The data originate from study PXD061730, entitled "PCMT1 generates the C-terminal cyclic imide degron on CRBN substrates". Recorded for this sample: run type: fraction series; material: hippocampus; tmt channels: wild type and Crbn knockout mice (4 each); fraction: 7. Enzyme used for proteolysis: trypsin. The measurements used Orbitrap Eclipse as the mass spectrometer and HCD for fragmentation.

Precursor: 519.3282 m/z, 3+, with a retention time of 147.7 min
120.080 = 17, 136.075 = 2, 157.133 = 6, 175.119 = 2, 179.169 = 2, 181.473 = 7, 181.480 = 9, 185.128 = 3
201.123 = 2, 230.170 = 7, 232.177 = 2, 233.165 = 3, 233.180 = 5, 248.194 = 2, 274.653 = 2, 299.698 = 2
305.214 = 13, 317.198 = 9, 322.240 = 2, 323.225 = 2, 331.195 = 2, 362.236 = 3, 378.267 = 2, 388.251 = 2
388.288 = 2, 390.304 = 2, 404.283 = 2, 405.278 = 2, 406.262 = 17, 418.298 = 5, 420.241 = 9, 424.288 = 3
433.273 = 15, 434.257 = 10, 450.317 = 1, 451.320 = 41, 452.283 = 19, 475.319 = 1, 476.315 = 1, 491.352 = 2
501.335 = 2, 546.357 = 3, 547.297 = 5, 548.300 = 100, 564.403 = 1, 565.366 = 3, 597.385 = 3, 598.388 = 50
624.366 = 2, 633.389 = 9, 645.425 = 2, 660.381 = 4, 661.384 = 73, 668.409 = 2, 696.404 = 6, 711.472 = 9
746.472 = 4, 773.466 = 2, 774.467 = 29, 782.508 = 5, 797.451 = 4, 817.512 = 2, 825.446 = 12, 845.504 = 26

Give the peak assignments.
451.320	y(1) +K(+304.21)
598.388	y(2) +F
299.698	y(2)(2+)
711.472	y(3) +L
782.508	y(4) +A
433.273	b(1) +(+304.21)-Q
548.300	b(2) +D
661.384	b(3) +L
774.467	b(4) +I
845.504	b(5) +A
405.278	a(1)
633.389	a(3)
746.472	a(4)
817.512	a(5)
157.133	IA-28 internal
185.128	IA internal
120.080	imm. F
305.214	tag ion

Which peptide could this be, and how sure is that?
- (+304.21)-QDLIALFK(+304.21) - 85%
- (+304.21)-QDILAIFK(+304.21) - 15%
These differ only by I and L, which have the same mass.

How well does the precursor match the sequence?
Since the calculated m/z is 519.3283, the error works out to -0.2 ppm.